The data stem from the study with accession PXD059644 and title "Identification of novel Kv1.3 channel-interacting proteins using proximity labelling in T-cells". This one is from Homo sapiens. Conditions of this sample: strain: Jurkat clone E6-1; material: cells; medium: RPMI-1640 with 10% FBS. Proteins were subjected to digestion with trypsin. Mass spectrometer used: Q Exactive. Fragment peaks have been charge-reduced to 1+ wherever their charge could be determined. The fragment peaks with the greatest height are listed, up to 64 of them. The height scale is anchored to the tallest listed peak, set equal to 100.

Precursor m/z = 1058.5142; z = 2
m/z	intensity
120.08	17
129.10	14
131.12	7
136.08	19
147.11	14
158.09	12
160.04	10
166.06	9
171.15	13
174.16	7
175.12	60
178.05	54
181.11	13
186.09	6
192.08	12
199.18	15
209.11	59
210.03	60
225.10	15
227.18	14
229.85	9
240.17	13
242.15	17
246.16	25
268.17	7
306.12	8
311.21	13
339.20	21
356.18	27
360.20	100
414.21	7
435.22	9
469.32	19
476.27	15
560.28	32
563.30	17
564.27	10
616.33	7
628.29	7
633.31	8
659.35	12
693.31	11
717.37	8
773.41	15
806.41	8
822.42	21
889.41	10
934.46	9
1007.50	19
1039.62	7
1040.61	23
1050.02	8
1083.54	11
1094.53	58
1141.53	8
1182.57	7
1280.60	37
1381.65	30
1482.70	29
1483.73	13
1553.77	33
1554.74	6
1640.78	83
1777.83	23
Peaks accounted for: {"147.11": "y1", "435.22": "y4", "564.27": "y5", "693.31": "y6", "934.46": "y8", "209.11": "b2", "356.18": "b3", "628.29": "b6", "1083.54": "b10", "129.10": "y1-H2O", "181.11": "a2", "1050.02": "precursor-NH3++", "120.08": "immonium F"}
Peptide call: AHFSGQELNVVQIEENSSK (confident, 99%)
Theoretical neutral mass: 2115.0233 Da; Precursor error: -4.4 ppm; Protein match: EH domain-binding protein 1 (EHBP1, Q8NDI1); Order not shown by the fragments: A1-H2, S4-Q6, E7-V10, Q12-I13, N16-S18